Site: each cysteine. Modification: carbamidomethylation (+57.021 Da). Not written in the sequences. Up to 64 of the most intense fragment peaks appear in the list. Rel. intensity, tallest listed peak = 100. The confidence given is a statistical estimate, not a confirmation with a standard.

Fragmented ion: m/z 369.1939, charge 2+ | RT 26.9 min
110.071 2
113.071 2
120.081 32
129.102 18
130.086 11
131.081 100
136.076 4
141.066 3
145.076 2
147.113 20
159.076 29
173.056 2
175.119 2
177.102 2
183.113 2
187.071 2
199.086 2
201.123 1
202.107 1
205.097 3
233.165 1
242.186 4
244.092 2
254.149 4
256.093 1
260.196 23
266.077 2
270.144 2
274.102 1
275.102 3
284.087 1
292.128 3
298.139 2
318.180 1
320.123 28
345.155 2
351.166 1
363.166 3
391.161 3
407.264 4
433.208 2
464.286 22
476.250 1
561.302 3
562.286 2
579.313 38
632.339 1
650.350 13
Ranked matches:
#1 SADGFLK (prob. 99%)
PTMs: none
Elemental formula: C33H52N8O11
Calculated mass: 736.3756 Da
Matched intensity: 89%
Cleavages seen: 6 of 6
Neutral mass: 736.373 Da
Cleavage: one end was not made by the enzyme
Residues whose order the peaks leave open: none
Ions assigned:
* 120.081 = immonium F
* 129.102 = y1-H2O
* 130.086 = y1-NH3
* 131.081 = a2
* 141.066 = b2-H2O
* 147.113 = y1
* 159.076 = b2
* 173.056 = internal DG
* 177.102 = internal GF-CO
* 187.071 = internal AD
* 205.097 = internal GF
* 242.186 = y2-H2O
* 244.092 = internal ADG
* 256.093 = b3-H2O
* 260.196 = y2
* 274.102 = b3
* 318.180 = internal GFL
* 320.123 = internal DGF
* 391.161 = internal ADGF
* 407.264 = y3
* 433.208 = internal DGFL
* 464.286 = y4
* 561.302 = y5-H2O
* 562.286 = y5-NH3
* 579.313 = y5
* 632.339 = y6-H2O
* 650.350 = y6

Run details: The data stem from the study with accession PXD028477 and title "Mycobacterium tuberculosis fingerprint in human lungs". The study covers Homo sapiens and Mycobacterium tuberculosis H37Rv. Sample conditions: material: exhaled breath condensate; extract: total protein, trypsin digest. Digestion protease: trypsin. Mass spectrometer used: Q Exactive HF-X.